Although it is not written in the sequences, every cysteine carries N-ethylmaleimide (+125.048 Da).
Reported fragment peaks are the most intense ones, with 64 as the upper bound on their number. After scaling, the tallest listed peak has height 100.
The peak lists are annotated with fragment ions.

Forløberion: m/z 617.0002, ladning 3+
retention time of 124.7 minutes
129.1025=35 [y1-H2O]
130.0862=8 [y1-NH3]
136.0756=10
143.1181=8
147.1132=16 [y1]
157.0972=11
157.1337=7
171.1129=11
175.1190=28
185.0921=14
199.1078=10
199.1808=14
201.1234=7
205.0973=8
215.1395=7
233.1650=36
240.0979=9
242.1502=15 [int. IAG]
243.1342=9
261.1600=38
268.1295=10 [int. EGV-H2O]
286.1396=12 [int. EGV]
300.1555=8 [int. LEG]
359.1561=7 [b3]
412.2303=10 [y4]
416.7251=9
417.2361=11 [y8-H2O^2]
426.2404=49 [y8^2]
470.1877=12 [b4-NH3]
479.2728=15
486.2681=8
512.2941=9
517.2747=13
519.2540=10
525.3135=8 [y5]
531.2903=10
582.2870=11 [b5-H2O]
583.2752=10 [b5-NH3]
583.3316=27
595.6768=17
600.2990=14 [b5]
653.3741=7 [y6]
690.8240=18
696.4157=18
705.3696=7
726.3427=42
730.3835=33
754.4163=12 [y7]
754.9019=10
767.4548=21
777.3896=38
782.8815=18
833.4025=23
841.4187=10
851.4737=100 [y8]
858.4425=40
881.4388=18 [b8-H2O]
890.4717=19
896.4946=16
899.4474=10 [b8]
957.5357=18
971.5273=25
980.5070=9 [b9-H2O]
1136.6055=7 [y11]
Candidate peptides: {"QTEQILEGVPTQIAGHK": 0.99}
Molecular formula: C80H133N23O27
Calculated mass: 1847.9741 Da
Intensity explained: 36%
Backbone bonds with an ion: 10 of 16
Species: Drosophila melanogaster
Precursor neutral mass: 1847.979 Da
Order not fixed by the main ion series: Q1-E3, Q4-I5, E7-G8, A14-H16

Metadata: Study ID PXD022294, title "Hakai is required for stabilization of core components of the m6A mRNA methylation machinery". Organism of origin: Drosophila melanogaster. Sample conditions: strain: S2R+; material: cells; genotype: control knockdown (lacZ dsRNA). Digest: trypsin. Instrument used: Q Exactive Plus. Fragmentation used: HCD.